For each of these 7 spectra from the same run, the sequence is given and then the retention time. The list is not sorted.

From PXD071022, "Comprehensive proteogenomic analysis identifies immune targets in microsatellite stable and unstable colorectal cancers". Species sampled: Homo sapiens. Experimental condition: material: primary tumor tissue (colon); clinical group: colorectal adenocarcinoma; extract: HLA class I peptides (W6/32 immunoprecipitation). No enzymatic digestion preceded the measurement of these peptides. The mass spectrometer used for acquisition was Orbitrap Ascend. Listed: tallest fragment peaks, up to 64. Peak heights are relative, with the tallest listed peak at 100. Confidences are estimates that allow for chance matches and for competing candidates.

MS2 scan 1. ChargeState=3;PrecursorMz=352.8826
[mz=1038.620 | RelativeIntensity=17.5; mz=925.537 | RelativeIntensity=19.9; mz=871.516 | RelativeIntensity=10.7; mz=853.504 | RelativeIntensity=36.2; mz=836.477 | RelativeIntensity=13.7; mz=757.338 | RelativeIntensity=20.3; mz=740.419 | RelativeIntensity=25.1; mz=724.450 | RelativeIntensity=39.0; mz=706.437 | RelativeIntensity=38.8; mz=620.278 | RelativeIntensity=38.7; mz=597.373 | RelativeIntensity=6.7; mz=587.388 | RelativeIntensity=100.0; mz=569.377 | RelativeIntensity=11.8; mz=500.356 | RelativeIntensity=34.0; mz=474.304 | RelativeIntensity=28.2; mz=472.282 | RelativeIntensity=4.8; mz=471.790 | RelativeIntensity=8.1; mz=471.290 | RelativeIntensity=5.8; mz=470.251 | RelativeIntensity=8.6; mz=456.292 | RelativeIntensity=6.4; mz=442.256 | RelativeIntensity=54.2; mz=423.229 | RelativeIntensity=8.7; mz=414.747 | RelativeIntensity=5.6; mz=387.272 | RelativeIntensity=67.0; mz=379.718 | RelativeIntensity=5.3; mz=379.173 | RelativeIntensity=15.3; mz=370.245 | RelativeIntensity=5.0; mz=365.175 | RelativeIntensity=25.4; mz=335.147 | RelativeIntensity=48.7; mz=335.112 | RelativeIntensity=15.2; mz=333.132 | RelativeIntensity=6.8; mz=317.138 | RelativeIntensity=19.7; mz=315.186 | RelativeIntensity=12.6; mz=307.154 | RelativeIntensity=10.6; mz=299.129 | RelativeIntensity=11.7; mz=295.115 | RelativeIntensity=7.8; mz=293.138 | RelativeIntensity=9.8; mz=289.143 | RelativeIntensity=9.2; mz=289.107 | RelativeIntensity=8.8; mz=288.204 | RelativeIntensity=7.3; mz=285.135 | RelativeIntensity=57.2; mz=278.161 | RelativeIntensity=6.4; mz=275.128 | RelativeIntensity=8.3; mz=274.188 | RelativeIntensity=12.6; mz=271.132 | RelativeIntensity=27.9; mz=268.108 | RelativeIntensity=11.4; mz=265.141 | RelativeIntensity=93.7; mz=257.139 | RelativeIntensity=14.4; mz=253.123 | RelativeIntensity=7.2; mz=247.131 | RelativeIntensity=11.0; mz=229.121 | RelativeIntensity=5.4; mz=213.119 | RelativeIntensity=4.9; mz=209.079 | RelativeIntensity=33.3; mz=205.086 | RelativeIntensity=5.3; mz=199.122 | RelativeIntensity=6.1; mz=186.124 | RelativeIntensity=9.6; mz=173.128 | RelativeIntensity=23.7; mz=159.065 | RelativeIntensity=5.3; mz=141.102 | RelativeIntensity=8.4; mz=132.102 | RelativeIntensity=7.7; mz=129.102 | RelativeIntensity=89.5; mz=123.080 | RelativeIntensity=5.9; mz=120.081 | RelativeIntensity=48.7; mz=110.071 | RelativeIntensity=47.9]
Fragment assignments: 132.102: y1 +L | 288.204: y2 +R | 387.272: y3 +V | 500.356: y4 +I | 587.388: y5 +S | 724.450: y6 +H | 871.516: y7 +F | 186.124: b2 +GK | 470.251: b4 +FH | 925.537: b8 | 370.245: y3-NH3 | 569.377: y5-H2O | 706.437: y6-H2O | 853.504: y7-H2O | 315.186: b3-H2O | 442.256: a4 | 456.292: int. SIVR | 110.071: imm(H) | 120.081: imm(F)
Plausible peptides:
  GKFHSIVRL 0.99
Eluted at 53.4 min

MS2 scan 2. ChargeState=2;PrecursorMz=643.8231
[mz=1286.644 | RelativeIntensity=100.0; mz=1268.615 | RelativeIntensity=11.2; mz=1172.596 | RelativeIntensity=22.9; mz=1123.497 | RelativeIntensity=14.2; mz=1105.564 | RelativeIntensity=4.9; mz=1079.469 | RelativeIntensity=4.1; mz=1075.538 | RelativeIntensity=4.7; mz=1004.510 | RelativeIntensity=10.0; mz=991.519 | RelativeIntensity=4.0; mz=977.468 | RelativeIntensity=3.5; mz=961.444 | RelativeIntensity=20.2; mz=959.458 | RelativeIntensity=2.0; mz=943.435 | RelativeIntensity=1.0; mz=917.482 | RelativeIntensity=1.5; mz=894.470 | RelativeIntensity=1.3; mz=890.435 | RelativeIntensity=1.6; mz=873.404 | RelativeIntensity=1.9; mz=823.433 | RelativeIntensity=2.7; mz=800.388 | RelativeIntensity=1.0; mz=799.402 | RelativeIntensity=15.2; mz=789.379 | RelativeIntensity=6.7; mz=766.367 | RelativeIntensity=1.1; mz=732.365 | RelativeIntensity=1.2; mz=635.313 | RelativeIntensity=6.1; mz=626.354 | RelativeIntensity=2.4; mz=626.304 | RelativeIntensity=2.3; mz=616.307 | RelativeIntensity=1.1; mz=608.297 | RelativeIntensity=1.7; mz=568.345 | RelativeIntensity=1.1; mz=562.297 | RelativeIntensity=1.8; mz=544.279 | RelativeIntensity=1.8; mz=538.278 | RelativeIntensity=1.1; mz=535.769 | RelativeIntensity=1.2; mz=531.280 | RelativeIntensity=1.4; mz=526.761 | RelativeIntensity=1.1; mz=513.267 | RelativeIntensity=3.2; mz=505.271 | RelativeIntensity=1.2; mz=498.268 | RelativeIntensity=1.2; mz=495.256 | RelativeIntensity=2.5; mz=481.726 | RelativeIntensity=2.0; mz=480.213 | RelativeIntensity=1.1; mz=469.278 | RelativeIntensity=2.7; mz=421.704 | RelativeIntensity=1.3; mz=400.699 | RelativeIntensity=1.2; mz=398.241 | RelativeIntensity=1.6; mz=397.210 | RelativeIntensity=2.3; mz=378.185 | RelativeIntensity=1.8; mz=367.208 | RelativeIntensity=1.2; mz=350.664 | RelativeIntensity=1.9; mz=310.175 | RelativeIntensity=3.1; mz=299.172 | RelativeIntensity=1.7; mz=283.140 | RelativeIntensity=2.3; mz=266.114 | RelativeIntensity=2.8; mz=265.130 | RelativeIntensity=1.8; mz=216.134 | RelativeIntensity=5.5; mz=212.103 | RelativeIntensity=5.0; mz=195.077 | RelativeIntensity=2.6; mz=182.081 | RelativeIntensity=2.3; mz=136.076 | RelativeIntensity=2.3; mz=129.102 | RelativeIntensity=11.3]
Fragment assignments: 182.081: y1 +Y | 310.175: y2 +K | 397.210: y3 +S | 789.379: y7 | 917.482: y8 +K | 1004.510: y9 +S | 1075.538: y10 +A | 538.278: y10^2 | 1172.596: y11 +P | 212.103: b2 +NP | 283.140: b3 +A | 498.268: b5 +SK | 732.365: b7 +FS | 890.435: b9 +SA | 977.468: b10 +S | 1105.564: b11 +K | 195.077: b2-NH3 | 265.130: b3-H2O | 266.114: b3-NH3 | 873.404: b9-NH3 | 959.458: b10-H2O | 544.279: b11-H2O^2 | 635.313: p-NH3^2 | 1286.644: p | 136.076: imm(Y)
Plausible peptides:
  NPASKFSSASKY 0.99
Eluted at 36.8 min

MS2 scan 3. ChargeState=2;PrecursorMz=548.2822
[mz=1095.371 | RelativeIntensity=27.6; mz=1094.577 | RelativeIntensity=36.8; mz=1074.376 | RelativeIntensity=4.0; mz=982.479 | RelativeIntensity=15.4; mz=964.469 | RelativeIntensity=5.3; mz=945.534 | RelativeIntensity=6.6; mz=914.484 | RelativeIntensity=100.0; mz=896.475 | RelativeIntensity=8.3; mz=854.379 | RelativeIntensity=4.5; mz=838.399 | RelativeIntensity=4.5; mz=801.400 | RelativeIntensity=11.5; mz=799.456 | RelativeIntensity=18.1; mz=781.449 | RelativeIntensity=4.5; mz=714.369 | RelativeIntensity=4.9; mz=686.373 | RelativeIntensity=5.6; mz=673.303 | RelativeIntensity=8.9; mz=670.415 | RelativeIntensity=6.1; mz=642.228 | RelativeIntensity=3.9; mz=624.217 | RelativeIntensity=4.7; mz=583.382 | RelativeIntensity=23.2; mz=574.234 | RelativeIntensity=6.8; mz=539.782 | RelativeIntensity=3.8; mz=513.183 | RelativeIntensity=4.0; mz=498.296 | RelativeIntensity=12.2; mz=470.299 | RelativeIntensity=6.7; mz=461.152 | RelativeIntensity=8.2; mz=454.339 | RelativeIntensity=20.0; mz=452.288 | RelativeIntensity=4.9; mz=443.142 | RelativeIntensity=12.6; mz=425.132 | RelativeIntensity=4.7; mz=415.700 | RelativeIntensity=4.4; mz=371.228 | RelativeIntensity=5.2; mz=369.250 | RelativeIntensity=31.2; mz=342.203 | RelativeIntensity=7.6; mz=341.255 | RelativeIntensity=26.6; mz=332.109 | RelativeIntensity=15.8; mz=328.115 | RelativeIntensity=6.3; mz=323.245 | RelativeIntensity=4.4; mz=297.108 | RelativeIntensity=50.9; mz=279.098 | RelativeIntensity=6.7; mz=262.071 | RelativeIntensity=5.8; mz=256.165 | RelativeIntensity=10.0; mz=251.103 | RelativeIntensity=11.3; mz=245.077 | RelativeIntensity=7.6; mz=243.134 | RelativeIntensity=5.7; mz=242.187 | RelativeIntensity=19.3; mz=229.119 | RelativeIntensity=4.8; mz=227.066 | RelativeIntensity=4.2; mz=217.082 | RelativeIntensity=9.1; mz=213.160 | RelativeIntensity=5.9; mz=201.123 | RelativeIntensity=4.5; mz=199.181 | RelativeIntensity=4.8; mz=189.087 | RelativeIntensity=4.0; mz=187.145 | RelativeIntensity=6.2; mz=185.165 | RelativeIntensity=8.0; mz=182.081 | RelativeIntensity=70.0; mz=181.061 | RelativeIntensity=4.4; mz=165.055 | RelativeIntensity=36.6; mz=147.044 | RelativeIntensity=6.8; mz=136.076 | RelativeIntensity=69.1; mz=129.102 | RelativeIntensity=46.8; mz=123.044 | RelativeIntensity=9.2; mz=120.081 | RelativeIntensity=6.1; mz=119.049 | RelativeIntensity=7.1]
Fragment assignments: 182.081: y1 +Y | 297.108: y2 +D | 513.183: y4 +SE | 642.228: y5 +E | 854.379: y7 +VI | 982.479: y8 +K | 242.187: b2 +IK | 341.255: b3 +V | 454.339: b4 +I | 583.382: b5 +E | 670.415: b6 +S | 799.456: b7 +E | 914.484: b8 +D | 279.098: y2-H2O | 624.217: y5-H2O | 964.469: y8-H2O | 323.245: b3-H2O | 781.449: b7-H2O | 896.475: b8-H2O | 185.165: int. VI-CO | 189.087: int. ES-CO | 213.160: int. VI | 217.082: int. ES | 227.066: int. ED-H2O | 243.134: int. IE | 245.077: int. ED | 332.109: int. SED | 342.203: int. VIE | 461.152: int. ESED | 470.299: int. KVIE | 136.076: imm(Y)
Plausible peptides:
  IKVIESEDY 0.99
Eluted at 54.0 min

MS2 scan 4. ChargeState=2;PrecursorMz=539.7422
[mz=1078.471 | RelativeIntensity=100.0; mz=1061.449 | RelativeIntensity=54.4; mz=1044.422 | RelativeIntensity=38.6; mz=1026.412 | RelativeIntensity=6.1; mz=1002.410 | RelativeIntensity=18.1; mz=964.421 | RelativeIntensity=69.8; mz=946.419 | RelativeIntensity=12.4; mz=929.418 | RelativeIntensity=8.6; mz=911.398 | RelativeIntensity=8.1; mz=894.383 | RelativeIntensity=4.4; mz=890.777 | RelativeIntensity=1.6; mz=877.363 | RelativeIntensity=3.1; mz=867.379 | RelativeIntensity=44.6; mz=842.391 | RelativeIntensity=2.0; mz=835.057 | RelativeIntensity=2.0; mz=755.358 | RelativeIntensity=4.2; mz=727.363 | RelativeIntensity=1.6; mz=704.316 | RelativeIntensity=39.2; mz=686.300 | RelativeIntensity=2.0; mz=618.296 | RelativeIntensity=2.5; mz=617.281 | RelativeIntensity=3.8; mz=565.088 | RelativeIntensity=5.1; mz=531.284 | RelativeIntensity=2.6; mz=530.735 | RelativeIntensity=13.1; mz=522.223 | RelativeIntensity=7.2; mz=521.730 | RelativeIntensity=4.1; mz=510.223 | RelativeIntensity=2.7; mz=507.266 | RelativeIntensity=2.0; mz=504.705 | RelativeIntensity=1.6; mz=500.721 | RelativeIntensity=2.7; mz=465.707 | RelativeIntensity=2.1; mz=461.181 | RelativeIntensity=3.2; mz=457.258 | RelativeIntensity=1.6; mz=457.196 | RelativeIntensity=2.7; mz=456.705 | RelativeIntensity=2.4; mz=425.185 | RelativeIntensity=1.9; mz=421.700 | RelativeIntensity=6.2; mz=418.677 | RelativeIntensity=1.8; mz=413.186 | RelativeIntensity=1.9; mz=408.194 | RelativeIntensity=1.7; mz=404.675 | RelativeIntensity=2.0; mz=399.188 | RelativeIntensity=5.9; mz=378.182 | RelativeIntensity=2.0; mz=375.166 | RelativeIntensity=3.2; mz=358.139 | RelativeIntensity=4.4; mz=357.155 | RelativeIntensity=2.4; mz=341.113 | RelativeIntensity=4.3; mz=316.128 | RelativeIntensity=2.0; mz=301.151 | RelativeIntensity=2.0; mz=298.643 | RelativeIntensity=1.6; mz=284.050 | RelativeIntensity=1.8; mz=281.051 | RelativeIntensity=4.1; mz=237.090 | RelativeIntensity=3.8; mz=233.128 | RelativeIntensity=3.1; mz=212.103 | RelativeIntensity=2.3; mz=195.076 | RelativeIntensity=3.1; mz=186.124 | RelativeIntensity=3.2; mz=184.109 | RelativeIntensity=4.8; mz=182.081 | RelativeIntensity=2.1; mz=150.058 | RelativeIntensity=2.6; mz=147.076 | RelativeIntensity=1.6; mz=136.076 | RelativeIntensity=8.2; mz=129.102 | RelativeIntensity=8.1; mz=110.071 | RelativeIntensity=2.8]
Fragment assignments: 150.058: y1 +M | 237.090: y2 +S | 461.181: y4 +HS | 617.281: y5 +R | 704.316: y6 +S | 867.379: y7 +Y | 964.421: y8 +P | 212.103: b2 +NP | 375.166: b3 +Y | 618.296: b5 +SR | 755.358: b6 +H | 378.182: b6^2 | 842.391: b7 +S | 421.700: b7^2 | 929.418: b8 +S | 686.300: y6-H2O | 425.185: y7-H2O^2 | 946.419: y8-H2O | 195.076: b2-NH3 | 357.155: b3-H2O | 358.139: b3-NH3 | 413.186: b7-NH3^2 | 911.398: b8-H2O | 456.705: b8-NH3^2 | 184.109: a2 | 727.363: a6 | 530.735: p-H2O^2 | 1078.471: p | 110.071: imm(H) | 136.076: imm(Y)
Plausible peptides:
  NPYSRHSSM 0.99
Eluted at 17.8 min

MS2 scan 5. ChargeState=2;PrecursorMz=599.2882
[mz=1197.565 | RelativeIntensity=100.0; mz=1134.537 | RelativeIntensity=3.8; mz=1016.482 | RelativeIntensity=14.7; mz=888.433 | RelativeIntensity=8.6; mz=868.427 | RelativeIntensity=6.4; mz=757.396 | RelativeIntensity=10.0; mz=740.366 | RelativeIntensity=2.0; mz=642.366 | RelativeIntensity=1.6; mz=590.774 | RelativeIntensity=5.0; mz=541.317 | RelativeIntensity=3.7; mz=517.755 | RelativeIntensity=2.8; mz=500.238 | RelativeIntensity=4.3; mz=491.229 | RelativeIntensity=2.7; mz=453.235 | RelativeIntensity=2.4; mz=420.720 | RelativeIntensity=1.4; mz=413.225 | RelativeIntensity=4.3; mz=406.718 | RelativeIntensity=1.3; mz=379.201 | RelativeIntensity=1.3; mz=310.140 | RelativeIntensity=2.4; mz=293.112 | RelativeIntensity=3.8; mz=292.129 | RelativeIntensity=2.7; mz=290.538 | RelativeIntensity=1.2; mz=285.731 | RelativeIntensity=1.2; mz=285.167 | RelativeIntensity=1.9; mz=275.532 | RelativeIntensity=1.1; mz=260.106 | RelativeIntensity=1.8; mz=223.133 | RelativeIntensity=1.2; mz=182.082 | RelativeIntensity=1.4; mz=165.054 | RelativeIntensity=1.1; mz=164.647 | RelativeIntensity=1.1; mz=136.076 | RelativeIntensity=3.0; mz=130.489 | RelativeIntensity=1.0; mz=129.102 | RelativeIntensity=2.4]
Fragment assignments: 182.082: y1 +Y | 310.140: y2 +Q | 285.167: b2 +RQ | 413.225: b3 +Q | 541.317: b4 +K | 642.366: b5 +T | 757.396: b6 +D | 379.201: b6^2 | 888.433: b7 +M | 292.129: y2-H2O | 293.112: y2-NH3 | 740.366: b6-NH3 | 500.238: b8-NH3^2 | 590.774: p-NH3^2 | 1197.565: p | 136.076: imm(Y)
Plausible peptides:
  RQQKTDMQY 0.99
Eluted at 21.7 min

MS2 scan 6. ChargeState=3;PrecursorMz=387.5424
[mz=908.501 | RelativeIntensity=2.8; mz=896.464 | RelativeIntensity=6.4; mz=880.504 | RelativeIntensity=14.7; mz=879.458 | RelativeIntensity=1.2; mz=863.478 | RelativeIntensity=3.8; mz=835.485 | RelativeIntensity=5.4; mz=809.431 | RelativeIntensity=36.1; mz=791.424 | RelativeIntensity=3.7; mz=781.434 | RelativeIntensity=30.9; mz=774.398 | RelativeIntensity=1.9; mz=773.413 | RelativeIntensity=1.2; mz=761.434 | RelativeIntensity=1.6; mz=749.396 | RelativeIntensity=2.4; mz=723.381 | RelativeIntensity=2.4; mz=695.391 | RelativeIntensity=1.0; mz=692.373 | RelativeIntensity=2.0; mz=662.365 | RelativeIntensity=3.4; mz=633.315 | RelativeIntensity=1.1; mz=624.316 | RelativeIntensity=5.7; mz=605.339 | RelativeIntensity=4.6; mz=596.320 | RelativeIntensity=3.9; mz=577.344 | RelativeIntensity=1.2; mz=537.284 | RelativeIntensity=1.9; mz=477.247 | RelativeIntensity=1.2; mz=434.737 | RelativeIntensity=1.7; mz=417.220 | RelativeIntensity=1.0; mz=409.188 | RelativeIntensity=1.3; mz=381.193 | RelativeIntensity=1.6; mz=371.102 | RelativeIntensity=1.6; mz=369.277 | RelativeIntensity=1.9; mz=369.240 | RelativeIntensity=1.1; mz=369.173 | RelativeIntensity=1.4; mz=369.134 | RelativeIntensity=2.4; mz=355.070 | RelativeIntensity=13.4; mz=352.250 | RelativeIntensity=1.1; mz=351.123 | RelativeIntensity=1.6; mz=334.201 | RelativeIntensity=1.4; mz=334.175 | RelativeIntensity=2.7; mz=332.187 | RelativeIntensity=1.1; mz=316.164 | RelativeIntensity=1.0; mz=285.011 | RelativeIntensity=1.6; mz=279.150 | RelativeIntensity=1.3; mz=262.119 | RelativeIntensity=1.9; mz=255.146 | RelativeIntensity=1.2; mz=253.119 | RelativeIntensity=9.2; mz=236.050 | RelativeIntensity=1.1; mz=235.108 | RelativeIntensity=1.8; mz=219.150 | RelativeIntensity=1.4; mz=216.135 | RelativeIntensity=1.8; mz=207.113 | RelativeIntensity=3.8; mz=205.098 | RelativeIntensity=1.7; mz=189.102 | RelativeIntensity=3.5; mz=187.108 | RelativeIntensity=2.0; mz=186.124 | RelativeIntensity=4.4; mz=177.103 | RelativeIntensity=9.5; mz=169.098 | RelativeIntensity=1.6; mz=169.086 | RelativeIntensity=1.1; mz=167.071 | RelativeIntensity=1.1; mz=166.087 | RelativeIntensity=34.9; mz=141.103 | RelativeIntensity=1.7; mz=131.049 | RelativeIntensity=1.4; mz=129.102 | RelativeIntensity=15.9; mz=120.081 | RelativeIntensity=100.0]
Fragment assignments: 166.087: y1 +F | 253.119: y2 +S | 186.124: b2 +GK | 605.339: b6 | 662.365: b7 +G | 809.431: b8 +F | 908.501: b9 +V | 235.108: y2-H2O | 334.175: y3-H2O | 169.098: b2-NH3 | 255.146: b3-H2O | 791.424: b8-H2O | 577.344: a6 | 781.434: a8 | 880.504: a9 | 177.103: int. GF-CO | 187.108: int. VS | 205.098: int. GF | 216.135: int. KS | 262.119: int. GFG | 409.188: int. GFGF | 120.081: imm(F)
Plausible peptides:
  GKSKGFGFVSF 0.99
Eluted at 85.3 min

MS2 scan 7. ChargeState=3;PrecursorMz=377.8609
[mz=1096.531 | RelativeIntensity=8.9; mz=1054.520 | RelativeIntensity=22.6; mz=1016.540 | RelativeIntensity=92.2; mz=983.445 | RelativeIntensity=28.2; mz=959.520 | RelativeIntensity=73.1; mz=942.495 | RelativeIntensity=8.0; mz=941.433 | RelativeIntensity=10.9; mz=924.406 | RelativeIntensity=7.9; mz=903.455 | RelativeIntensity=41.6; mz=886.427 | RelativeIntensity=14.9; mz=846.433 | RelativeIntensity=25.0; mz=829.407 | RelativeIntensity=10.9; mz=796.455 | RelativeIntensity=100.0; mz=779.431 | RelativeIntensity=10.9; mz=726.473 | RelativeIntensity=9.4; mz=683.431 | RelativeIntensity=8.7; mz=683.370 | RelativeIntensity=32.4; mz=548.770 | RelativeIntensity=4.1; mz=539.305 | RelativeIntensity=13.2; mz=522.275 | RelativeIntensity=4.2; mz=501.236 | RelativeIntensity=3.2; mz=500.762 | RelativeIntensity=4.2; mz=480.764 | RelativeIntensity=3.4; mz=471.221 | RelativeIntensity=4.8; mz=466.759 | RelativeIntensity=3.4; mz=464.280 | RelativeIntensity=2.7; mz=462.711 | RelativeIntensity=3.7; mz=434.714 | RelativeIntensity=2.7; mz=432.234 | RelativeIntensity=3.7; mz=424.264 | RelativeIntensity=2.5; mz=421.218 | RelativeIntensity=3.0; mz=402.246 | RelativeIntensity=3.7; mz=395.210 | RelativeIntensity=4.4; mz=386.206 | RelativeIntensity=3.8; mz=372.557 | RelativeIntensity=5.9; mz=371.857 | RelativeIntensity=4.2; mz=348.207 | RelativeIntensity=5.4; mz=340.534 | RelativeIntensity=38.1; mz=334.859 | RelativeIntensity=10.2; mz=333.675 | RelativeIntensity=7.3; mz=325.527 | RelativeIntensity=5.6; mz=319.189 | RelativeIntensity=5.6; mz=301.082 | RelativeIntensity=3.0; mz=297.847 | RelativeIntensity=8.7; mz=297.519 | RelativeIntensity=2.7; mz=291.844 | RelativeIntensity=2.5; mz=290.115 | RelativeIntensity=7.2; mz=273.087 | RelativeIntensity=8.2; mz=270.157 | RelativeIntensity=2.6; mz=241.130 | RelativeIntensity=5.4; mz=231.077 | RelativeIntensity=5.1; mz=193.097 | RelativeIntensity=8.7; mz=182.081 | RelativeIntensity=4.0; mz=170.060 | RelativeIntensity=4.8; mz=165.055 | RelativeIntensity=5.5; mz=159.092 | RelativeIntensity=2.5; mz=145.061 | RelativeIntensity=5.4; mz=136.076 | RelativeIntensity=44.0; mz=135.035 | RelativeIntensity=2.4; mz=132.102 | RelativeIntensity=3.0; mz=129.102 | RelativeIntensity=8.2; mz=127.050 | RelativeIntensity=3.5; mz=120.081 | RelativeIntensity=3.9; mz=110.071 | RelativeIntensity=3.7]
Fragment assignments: 132.102: y1 +L | 402.246: y3 +RN | 539.305: y4 +H | 270.157: y4^2 | 348.207: y5^2 +R | 796.455: y6 +T | 959.520: y7 +Y | 1016.540: y8 +G | 886.427: b7 | 522.275: y4-NH3 | 779.431: y6-NH3 | 942.495: y7-NH3 | 434.714: b7-H2O^2 | 983.445: b8-NH3 | 145.061: a2 | 371.857: p-H2O^3 | 421.218: int. YTR | 110.071: imm(H) | 136.076: imm(Y)
Plausible peptides:
  DGYTRHRNL 0.99
Eluted at 18.7 min